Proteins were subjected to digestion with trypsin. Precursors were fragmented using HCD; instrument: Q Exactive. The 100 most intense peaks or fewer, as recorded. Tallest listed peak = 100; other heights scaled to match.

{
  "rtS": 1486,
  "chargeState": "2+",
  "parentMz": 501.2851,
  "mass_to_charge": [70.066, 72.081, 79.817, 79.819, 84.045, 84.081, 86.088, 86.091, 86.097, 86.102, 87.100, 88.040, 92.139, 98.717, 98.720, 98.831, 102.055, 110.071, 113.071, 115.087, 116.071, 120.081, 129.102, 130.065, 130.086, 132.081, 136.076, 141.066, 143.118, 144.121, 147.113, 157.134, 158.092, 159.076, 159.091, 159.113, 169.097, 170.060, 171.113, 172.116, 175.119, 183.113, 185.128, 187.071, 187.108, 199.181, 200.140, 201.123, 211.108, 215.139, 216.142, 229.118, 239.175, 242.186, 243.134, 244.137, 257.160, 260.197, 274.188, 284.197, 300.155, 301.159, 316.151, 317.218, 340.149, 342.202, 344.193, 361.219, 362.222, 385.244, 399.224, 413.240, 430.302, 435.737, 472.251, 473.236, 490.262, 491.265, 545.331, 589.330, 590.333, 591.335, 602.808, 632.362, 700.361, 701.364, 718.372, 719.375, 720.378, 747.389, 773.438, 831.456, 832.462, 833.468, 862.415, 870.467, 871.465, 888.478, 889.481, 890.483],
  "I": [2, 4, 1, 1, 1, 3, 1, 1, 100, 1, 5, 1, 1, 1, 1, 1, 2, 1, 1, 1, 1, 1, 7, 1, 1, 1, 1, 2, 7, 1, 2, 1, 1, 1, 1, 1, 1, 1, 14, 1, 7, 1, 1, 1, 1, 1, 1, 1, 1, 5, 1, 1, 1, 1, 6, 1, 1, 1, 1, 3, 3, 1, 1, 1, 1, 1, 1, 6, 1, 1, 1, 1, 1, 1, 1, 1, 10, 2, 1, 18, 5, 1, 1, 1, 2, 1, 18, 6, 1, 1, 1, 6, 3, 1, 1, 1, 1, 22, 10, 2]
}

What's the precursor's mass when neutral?
M = (m/z − 1.00728) × 2 = 1000.556 Da.

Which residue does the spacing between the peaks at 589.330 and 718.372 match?
The separation is 129.042, consistent with glutamate (E) at residue mass 129.043.

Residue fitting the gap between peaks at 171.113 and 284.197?
The gap equals 113.084 and corresponds to leucine or isoleucine (L/I), which has a residue mass of 113.084.

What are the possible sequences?
#1 IGLEVESVR	99%

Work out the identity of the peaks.
72.081 immonium V, 84.045 immonium E-H2O, 86.097 immonium L/I, 87.100 immonium L/I isotope, 102.055 immonium E, 143.118 a2, 144.121 a2 isotope, 158.092 y1-NH3, 159.113 internal SV-CO, 169.097 internal SV-H2O, 171.113 b2, 172.116 b2 isotope, 175.119 y1, 187.108 internal SV, 201.123 internal EV-CO, 211.108 internal EV-H2O, 215.139 internal LE-CO, 216.142 internal LE-CO isotope, 229.118 internal EV, 243.134 internal LE, 244.137 internal LE isotope, 257.160 y2-NH3, 274.188 y2, 284.197 b3, 316.151 internal VES, 342.202 internal LEV, 344.193 y3-NH3, 361.219 y3, 362.222 y3 isotope, 385.244 a4, 399.224 internal GLEV, 413.240 b4, 435.737 y8-H2O²⁺, 472.251 y4-H2O, 473.236 y4-NH3, 490.262 y4, 491.265 y4 isotope, 589.330 y5, 590.333 y5 isotope, 591.335 y5 2nd isotope, 700.361 y6-H2O, 701.364 y6-H2O isotope, 718.372 y6, 719.375 y6 isotope, 720.378 y6 2nd isotope, 831.456 y7, 832.462 y7 isotope, 833.468 y7 2nd isotope, 870.467 y8-H2O, 871.465 y8-H2O isotope, 888.478 y8, 889.481 y8 isotope, 890.483 y8 2nd isotope
Likely co-fragmented peptide: ADLKDVDDSDLGLK, 3+, precursor 501.92. Ions: 147.113 y1, 187.071 b2, 260.197 y2, 300.155 b3, 317.218 y3, 430.302 y4, 545.331 y5, 632.362 y6, 747.389 y7, 862.415 y8